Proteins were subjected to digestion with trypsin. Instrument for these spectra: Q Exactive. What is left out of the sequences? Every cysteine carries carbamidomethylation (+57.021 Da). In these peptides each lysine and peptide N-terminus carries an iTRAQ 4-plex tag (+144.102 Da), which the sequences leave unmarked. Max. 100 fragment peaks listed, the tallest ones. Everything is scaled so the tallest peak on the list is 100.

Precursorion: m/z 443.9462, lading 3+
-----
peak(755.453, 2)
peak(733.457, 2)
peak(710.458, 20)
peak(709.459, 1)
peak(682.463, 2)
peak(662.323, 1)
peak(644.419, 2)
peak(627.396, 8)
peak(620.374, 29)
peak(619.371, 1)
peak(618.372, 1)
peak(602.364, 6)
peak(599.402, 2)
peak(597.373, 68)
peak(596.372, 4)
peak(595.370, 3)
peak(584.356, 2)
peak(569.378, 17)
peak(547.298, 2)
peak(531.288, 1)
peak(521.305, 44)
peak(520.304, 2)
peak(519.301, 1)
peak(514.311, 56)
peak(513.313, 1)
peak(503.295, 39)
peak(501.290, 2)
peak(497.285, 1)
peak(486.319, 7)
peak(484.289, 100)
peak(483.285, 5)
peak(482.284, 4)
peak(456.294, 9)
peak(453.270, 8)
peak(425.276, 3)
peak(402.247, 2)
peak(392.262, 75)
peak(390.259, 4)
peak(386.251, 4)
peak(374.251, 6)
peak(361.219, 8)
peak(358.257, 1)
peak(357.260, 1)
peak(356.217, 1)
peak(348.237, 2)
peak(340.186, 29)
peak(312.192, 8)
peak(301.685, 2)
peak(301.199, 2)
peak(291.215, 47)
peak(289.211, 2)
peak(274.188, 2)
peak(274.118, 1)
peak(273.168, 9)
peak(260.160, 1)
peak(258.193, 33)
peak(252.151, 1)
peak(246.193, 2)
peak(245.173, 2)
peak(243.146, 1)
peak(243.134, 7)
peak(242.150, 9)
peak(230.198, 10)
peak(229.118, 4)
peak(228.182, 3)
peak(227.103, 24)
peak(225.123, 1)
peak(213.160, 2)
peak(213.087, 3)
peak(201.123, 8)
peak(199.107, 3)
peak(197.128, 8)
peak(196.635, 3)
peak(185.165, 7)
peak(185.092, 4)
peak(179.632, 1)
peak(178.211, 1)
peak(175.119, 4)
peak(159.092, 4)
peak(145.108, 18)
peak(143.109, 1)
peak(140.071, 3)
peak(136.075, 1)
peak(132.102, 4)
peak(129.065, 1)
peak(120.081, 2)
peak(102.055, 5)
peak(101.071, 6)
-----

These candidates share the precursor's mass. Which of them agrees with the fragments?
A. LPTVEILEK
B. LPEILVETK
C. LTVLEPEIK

B. Totals of matched b and y ions: 3 for A, 10 for B and 2 for C.

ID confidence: 0.99
Fragment annotation: 291.215 (y1 +K), 392.262 (y2 +T), 196.635 (y2++), 521.305 (y3 +E), 620.374 (y4 +V), 733.457 (y5 +L), 258.193 (b1 +L), 484.289 (b3 +PE), 597.373 (b4 +I), 710.458 (b5 +L), 274.188 (y1-NH3), 374.251 (y2-H2O), 503.295 (y3-H2O), 252.151 (y3-H2O++), 602.364 (y4-H2O), 301.685 (y4-H2O++), 230.198 (a1), 456.294 (a3), 569.378 (a4), 682.463 (a5), 185.165 (int. LV-CO), 199.107 (int. PE-CO), 201.123 (int. VE-CO), 213.160 (int. LV), 225.123 (int. EI-H2O), 227.103 (int. PE), 229.118 (int. VE), 243.134 (int. EI), 340.186 (int. PEI), 356.217 (int. EIL), 453.270 (int. PEIL), 102.055 (imm(E)), 145.108 (cleaved tag)